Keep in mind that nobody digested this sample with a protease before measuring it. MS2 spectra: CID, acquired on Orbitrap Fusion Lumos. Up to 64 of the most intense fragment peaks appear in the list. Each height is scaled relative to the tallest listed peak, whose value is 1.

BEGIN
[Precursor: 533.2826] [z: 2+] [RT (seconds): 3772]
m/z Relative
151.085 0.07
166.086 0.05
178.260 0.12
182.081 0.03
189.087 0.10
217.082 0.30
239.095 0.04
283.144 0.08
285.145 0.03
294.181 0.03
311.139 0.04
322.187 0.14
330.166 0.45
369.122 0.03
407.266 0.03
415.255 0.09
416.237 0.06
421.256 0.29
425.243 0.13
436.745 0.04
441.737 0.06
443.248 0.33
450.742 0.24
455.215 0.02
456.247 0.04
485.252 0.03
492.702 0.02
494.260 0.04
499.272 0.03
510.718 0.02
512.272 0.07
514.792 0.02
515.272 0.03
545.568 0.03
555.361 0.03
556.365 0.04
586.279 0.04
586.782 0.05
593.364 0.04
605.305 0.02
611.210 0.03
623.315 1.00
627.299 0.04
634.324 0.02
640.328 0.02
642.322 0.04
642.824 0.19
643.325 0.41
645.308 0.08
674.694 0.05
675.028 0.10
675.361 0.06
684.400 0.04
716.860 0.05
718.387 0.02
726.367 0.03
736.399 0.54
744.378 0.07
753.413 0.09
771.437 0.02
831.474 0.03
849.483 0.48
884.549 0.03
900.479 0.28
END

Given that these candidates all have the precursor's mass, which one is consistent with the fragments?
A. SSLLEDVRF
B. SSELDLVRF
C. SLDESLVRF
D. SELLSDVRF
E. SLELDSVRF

Answer: D (SELLSDVRF).

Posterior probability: 99%
Annotation:
- 166.086: y1
- 189.087: a2
- 217.082: b2
- 322.187: y2
- 330.166: b3
- 415.255: a4
- 416.237: y7-H2O++
- 421.256: y3
- 425.243: y7++
- 441.737: b8-H2O++
- 443.248: b4
- 450.742: b8++
- 512.272: b5-H2O
- 605.305: y5-H2O
- 623.315: y5
- 627.299: b6-H2O
- 645.308: b6
- 718.387: y6-H2O
- 726.367: b7-H2O
- 736.399: y6
- 744.378: b7
- 831.474: y7-H2O
- 849.483: y7
- 900.479: b8